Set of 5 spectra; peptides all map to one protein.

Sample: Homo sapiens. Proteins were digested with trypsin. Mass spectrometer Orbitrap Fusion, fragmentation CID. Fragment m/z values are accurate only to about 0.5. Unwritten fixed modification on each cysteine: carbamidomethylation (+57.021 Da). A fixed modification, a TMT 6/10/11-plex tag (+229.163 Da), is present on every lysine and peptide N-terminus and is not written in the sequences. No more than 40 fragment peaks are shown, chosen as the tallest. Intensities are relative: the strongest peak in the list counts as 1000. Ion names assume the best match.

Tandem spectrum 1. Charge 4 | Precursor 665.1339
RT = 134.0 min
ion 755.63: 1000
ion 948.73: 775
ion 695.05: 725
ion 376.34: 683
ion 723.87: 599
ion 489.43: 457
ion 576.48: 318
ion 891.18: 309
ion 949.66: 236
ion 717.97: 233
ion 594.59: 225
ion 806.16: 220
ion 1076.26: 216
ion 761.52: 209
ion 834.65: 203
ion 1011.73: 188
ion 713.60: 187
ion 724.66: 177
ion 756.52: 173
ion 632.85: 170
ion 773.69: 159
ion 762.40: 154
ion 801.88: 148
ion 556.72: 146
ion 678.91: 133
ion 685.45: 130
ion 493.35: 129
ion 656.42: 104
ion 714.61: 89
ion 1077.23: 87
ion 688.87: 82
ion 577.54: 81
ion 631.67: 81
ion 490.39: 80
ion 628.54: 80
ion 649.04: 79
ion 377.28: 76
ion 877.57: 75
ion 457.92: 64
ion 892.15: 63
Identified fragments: 376.34 [y1 +K]; 489.43 [y2 +L]; 576.48 [y3 +S]; 877.57 [y5 +DW]; 457.92 [b4(2+)]; 493.35 [b5(2+) +A]; 649.04 [b8(2+) +PDV]; 713.60 [b9(2+) +E]; 806.16 [b11(2+) +GQ]; 834.65 [b12(2+) +G]; 891.18 [b13(2+) +L]; 948.73 [b14(2+) +D]; 1076.26 [b16-18(2+)]; 377.28 [y1+i]; 490.39 [y2+i]; 577.54 [y3+i]
Matches:
- VDIKAPDVEGQGLDWSLK | 99%

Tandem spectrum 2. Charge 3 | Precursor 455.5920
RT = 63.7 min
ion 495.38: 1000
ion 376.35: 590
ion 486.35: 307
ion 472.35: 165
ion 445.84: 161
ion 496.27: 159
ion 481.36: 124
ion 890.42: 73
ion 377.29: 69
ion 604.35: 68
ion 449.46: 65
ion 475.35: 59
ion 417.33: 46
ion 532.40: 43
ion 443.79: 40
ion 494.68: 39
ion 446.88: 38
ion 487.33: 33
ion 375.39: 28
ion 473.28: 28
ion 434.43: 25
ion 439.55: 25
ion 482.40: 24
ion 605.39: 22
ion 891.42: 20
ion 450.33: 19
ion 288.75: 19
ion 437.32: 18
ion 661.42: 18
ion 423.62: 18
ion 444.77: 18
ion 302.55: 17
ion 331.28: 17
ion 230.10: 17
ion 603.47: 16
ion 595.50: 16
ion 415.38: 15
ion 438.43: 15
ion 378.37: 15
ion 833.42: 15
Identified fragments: 376.35 [y1 +K]; 475.35 [y2 +V]; 532.40 [y3 +G]; 604.35 [b3 +M[+15.9949]QV]; 661.42 [b4 +G]; 833.42 [b6 +GD]; 417.33 [b6(2+)]; 890.42 [b7 +G]; 445.84 [b7(2+)]; 605.39 [b3+i]; 891.42 [b7+i]
Matches:
- M[+15.9949]QVGGDGVK | 99%

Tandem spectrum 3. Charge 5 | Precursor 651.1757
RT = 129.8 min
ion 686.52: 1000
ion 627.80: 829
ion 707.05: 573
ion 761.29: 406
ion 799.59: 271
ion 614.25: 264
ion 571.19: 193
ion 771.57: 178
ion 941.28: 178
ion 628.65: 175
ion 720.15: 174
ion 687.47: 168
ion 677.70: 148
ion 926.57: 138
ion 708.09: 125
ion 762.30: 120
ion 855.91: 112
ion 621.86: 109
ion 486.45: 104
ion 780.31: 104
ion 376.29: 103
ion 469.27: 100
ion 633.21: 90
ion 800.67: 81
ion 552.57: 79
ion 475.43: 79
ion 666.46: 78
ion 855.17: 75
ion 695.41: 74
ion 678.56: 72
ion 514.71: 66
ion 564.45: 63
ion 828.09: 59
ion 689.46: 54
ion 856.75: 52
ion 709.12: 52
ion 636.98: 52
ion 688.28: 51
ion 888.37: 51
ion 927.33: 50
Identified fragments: 376.29 [y1 +K]; 475.43 [y2 +V]; 689.46 [y4 +VD]; 486.45 [y7(2+) +GPQ]; 564.45 [y8(2+) +R]; 707.05 [y11(2+) +GDL]; 771.57 [y12(2+) +E]; 828.09 [y13(2+) +L]; 941.28 [y15(2+) +PE]; 627.80 [y15(3+)]; 636.98 [b8(2+)]; 686.52 [b9(2+) +V]; 855.91 [b12(2+) +PEL]; 761.29 [b17(3+)]; 780.31 [b18(3+) +G]; 926.57 [b22(3+)]; 799.59 [b11(2+) or y5-18]
Matches:
- LKGEIDASVPELEGDLRGPQVDVK | 99%

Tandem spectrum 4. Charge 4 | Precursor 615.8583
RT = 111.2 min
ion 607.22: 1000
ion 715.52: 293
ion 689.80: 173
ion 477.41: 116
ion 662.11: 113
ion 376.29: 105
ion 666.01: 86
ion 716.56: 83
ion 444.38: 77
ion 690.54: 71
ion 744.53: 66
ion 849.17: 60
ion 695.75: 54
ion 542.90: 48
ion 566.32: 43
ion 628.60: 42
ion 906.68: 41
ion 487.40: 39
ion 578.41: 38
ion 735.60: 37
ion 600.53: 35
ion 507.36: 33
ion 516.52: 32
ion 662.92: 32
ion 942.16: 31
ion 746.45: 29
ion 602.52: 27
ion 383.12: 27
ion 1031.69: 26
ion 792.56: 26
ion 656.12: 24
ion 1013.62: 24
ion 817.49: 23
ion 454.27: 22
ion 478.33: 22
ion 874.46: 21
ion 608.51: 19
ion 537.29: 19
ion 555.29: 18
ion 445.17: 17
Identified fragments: 376.29 [y1 +K]; 477.41 [y2 +T]; 578.41 [y3 +T]; 1031.69 [y8]; 744.53 [y10(2+) +KV]; 817.49 [b6]; 874.46 [b7 +G]; 666.01 [b9(2+) +VK]; 715.52 [b10(2+) +V]; 792.56 [b12(2+) +PG]; 849.17 [b13(2+) +I]; 906.68 [b14(2+) +D]; 942.16 [b15(2+) +A]; 746.45 [y5-18]; 1013.62 [y8-18]; 478.33 [y2+i]
Matches:
- MQVGGDGVKVPGIDATTK | 99%

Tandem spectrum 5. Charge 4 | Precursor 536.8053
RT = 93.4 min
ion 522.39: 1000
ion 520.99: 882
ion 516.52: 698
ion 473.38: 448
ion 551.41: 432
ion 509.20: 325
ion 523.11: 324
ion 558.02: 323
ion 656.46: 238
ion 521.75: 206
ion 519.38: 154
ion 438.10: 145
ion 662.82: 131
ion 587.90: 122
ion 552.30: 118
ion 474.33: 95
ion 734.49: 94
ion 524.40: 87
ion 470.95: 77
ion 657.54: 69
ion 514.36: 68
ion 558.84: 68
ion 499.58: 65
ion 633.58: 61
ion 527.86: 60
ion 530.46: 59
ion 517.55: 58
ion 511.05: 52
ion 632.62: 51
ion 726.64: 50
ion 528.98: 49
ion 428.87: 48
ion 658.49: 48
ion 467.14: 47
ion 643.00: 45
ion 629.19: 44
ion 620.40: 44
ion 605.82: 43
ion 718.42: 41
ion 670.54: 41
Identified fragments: 473.38 [y2 +PK]; 620.40 [y3 +M[+15.9949]]; 734.49 [y4 +N]; 551.41 [y7(2+) +MHV]; 522.39 [b5(2+)]; 587.90 [b6(2+) +M]; 656.46 [b7(2+) +H]; 438.10 [b7(3+)]; 509.20 [b9(3+) +VN]; 558.02 [b10(3+) +M[+15.9949]]; 474.33 [y2+i]
Matches:
- LKMPDMHVNM[+15.9949]PK | 99%

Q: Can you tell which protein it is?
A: Neuroblast differentiation-associated protein AHNAK (AHNAK, Q09666).